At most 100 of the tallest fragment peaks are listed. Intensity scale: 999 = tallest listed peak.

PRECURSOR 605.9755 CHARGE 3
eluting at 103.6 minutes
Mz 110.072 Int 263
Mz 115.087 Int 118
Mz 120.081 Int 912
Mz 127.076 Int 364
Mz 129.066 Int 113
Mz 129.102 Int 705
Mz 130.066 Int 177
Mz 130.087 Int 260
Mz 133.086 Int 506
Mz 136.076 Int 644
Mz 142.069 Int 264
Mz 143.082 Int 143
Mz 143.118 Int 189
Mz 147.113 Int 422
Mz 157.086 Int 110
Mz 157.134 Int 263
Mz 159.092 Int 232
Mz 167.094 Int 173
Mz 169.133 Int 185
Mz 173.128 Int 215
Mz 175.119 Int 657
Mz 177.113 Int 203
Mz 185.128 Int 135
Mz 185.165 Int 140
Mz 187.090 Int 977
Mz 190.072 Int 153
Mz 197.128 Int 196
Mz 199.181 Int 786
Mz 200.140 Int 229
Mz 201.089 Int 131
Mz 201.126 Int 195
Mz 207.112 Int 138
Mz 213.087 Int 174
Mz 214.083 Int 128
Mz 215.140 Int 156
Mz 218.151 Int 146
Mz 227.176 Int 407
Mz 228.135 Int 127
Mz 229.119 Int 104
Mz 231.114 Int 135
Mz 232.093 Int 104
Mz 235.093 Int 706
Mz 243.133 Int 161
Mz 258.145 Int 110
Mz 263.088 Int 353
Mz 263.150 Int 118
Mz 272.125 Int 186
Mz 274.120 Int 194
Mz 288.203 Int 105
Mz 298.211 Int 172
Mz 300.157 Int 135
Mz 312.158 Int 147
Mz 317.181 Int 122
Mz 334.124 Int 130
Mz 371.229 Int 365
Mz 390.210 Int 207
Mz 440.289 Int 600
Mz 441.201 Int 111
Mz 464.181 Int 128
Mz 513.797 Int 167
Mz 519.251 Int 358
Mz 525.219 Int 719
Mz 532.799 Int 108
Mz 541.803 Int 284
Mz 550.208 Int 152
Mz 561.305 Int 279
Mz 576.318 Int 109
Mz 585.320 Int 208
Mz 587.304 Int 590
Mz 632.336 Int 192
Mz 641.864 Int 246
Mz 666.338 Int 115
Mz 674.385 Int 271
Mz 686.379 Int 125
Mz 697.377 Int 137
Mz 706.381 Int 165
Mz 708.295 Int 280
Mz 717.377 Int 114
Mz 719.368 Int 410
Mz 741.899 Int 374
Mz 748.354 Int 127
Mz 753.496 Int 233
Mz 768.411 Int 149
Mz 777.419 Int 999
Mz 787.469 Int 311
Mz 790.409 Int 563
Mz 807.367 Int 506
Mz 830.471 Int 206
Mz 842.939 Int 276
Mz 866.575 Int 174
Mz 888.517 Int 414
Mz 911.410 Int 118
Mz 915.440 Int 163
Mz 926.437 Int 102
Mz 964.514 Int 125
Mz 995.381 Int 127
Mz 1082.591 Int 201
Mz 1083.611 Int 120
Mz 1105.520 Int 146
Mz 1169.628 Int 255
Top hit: MMAAELSH[Carbamidomethyl]TLLSLGER
Est. probability: 0.90
Elemental formula: C76H130N22O25S2 | Theoretical neutral mass: 1814.9019 Da | Precursor mass error: +1.5 ppm | Explained intensity: 31% | Bonds covered: 12 of 15 | Neutral mass: 1814.905 Da | Residues whose order the peaks leave open: S12-E15
Fragment matches: 110.072 -> H immonium | 175.119 -> y(1) | 235.093 -> a(2) | 258.145 -> internal-SLG | 263.088 -> b(2) | 272.125 -> internal-AAE | 274.120 -> internal-MAA | 300.157 -> internal-LGE | 334.124 -> b(3) | 371.229 -> internal-LSLG | 532.799 -> y(9)-H2O(2+) | 541.803 -> y(9)(2+) | 561.305 -> y(5) | 576.318 -> y(10)-H2O(2+) | 585.320 -> y(10)(2+) | 641.864 -> y(11)(2+) | 674.385 -> y(6) | 697.377 -> y(12)-H2O(2+) | 706.381 -> y(12)(2+) | 719.368 -> b(13)-H2O(2+) | 741.899 -> y(13)(2+) | 768.411 -> y(14)-H2O(2+) | 777.419 -> y(14)(2+) | 787.469 -> y(7) | 842.939 -> y(15)(2+) | 888.517 -> y(8) | 1082.591 -> y(9) | 1169.628 -> y(10)

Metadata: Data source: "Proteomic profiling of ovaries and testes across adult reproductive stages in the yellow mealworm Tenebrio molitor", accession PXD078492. This sample is of Tenebrio molitor origin. Enzyme: trypsin. MS instrument: Q Exactive HF | fragmentation: HCD.